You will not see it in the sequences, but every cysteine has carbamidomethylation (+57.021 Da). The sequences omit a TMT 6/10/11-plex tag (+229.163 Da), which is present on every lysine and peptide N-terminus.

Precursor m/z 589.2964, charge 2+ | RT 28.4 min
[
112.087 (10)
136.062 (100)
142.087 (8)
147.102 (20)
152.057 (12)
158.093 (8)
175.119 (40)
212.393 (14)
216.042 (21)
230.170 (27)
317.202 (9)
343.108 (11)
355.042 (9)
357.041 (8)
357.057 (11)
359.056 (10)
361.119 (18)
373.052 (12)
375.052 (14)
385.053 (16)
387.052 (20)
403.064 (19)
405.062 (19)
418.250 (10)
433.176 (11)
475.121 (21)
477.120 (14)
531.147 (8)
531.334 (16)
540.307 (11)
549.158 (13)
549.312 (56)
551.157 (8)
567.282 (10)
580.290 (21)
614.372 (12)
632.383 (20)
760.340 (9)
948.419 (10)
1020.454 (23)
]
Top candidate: STLTY[Phospho]QR (99%)
Mods: phosphorylation on Y5
Formula: C45[13C]4H82N12[15N]O18P
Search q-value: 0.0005
Source protein: Plakophilin-4 (PKP4, Q99569)
Protein's organism: Homo sapiens
Precursor neutral mass: 1176.578 Da
Order not fixed by the main ion series: Y5-Q6
Fragment matches:
* 175.119 = y1
* 760.340 = y5
* 317.202 = b1
* 418.250 = b2
* 531.334 = b3
* 632.383 = b4
* 158.093 = y1-17
* 614.372 = b4-18
* 540.307 = precursor-98^2
* 580.290 = precursor-18^2
* 112.087 = immonium R-17
* 216.042 = immonium Y(ph)
* 230.170 = whole tag

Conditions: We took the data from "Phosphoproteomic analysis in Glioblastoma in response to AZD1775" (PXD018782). The sample analysed here came from Homo sapiens. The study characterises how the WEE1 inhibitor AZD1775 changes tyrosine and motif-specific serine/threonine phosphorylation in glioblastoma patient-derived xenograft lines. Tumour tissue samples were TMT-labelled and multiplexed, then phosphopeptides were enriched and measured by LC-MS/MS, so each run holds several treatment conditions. Sample details: strain: patient-derived xenograft line GBM22; material: glioblastoma xenograft tumour tissue; health: glioblastoma; method: TMT6plex labelling. For digestion, trypsin was used. MS2 fragmentation method: HCD.